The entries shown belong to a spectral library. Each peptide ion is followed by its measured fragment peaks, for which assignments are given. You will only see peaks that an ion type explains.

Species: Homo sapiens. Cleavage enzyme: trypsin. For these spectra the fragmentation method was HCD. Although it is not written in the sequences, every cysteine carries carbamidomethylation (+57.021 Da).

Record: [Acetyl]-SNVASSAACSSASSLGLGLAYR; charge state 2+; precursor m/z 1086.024
136.075: 13 [Imm-Y]
175.120: 22 [y1]
226.082: 38 [b2-H2O]
244.093: 24 [b2]
284.197: 36 [internal-LGL]
315.166: 39 [a3]
338.182: 16 [y2]
343.160: 100 [b3]
409.215: 30 [y3]
414.197: 68 [b4]
501.229: 19 [b5]
579.324: 42 [y5]
641.286: 38 [b7-H2O]
730.332: 14 [b8]
749.428: 34 [y7]
949.552: 17 [y9]
1036.574: 26 [y10]
1107.610: 21 [y11]
1194.651: 19 [y12]
1281.670: 20 [y13]
1441.715: 28 [y14]
1512.732: 26 [y15]
ID confidence: confident, 99%

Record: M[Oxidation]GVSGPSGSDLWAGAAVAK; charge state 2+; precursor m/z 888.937
129.103: 21 [y1-H2O]
130.086: 5 [y1-NH3]
141.066: 4 [b2-CH4SO]
147.113: 20 [y1]
159.092: 13 [Imm-W]
205.064: 61 [b2]
218.150: 25 [y2]
226.119: 6 [internal-GVS-H2O]
240.135: 20 [b3-CH4SO]
244.130: 4 [internal-GVS]
276.138: 17 [a3]
286.121: 5 [b3-H2O]
304.133: 100 [b3]
317.219: 16 [y3]
373.155: 12 [b4-H2O]
388.255: 17 [y4]
391.166: 15 [b4]
430.178: 5 [b5-H2O]
448.185: 11 [b5]
516.317: 29 [y6]
587.354: 29 [y7]
773.431: 20 [y8]
886.520: 13 [y9]
1001.538: 11 [y10]
1088.583: 5 [y11]
1089.591: 7 [y11 13C]
1145.593: 15 [y12]
1232.637: 7 [y13]
1329.685: 42 [y14]
1386.699: 31 [y15]
1473.736: 54 [y16]
ID confidence: confident, 99%